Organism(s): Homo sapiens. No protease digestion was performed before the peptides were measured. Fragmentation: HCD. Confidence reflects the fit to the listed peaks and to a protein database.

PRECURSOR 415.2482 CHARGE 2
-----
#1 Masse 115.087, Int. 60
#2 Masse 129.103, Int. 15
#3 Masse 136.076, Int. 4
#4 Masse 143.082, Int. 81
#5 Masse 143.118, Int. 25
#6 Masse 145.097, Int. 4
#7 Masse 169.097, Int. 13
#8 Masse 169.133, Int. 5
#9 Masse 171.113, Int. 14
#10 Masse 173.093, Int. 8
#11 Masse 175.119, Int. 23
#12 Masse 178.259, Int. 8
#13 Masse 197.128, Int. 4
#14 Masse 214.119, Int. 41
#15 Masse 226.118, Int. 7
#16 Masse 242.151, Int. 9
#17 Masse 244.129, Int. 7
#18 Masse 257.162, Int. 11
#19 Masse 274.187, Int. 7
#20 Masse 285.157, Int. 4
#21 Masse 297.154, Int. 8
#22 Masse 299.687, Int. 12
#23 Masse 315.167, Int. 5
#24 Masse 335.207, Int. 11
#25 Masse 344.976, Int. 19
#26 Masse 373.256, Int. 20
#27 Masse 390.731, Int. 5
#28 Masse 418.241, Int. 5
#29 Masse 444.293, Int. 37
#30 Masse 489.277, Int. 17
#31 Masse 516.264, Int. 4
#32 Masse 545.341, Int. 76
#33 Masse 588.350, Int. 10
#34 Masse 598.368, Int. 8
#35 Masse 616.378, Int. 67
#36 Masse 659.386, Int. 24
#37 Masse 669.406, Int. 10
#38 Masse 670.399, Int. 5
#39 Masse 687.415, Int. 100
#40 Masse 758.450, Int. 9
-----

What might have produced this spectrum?
AAAATAVVR
Conf.: almost certain, 99%

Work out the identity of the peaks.
175.12 y1, 274.19 y2, 373.26 y3, 444.29 y4, 545.34 y5, 616.38 y6, 687.42 y7, 758.45 y8, 143.08 b2, 214.12 b3, 285.16 b4, 257.16 y2-NH3, 598.37 y6-H2O, 299.69 y6-H2O++, 669.41 y7-H2O, 335.21 y7-H2O++, 115.09 a2, 143.12 internal-AV-CO, 145.10 internal-AT-CO, 171.11 internal-AV, 173.09 internal-AT, 226.12 internal-AAT-H2O, 244.13 internal-AAT, 315.17 internal-AAAT

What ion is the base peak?
At m/z 687.415 the ion is y7, which denotes the last 7 residues (AATAVVR), charge 1+.

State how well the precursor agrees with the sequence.
The computed m/z is 415.2482; the error is therefore +0.1 ppm.